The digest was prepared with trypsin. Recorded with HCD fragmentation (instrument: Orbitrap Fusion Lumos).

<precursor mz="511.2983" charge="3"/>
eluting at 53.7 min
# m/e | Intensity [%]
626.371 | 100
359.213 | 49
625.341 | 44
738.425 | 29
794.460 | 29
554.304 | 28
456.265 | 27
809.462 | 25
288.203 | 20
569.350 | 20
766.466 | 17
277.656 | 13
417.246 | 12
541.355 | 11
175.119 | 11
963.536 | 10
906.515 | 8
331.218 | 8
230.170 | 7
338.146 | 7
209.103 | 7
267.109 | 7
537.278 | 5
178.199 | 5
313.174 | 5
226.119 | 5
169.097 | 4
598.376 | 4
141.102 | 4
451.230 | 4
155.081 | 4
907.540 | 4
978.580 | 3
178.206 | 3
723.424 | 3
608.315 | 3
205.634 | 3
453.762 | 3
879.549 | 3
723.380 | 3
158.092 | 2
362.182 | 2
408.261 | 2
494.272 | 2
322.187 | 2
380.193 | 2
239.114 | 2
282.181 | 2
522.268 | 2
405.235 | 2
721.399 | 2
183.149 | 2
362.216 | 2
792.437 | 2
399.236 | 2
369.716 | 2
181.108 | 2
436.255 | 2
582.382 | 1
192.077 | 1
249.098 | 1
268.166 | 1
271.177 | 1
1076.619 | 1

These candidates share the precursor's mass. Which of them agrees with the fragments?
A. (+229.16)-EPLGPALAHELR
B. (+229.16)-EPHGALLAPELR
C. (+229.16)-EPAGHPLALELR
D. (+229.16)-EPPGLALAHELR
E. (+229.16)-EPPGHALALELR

Option A: (+229.16)-EPLGPALAHELR. b and y ions that find a matching peak: 23 for A, 6 for B, 6 for C, 18 for D and 6 for E.

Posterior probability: 0.99
Matched peaks: 626.371 b_4, 359.213 b_1, 625.341 y_5, 738.425 y_6, 794.460 b_6, 554.304 y_4, 456.265 b_2, 809.462 y_7, 288.203 y_2, 569.350 b_3, 766.466 a_6, 277.656 y_4^2, 417.246 y_3, 541.355 a_3, 175.119 y_1, 963.536 y_9, 906.515 y_8, 331.218 a_1, 230.170 cleaved tag, 338.146 int(AHE), 209.103 int(AH), 267.109 int(HE), 537.278 y_4-NH3, 313.174 y_5^2, 226.119 int(GPA), 169.097 int(PA), 598.376 a_4, 141.102 int(PA-CO), 451.230 int(LAHE), 155.081 int(GP), 907.540 b_7, 978.580 b_8, 723.424 b_5, 608.315 y_5-NH3, 453.762 y_8^2, 879.549 a_7, 158.092 y_1-NH3, 362.182 int(HEL-H2O), 322.187 int(LAH), 380.193 int(HEL), 239.114 int(HE-CO), 282.181 int(PAL), 405.235 y_7^2, 721.399 y_6-NH3, 792.437 y_7-NH3, 399.236 y_3-H2O, 369.716 y_6^2, 181.108 int(AH-CO), 436.255 int(PLGPA), 249.098 int(HE-H2O), 268.166 int(PLG), 271.177 y_2-NH3, 1076.619 y_10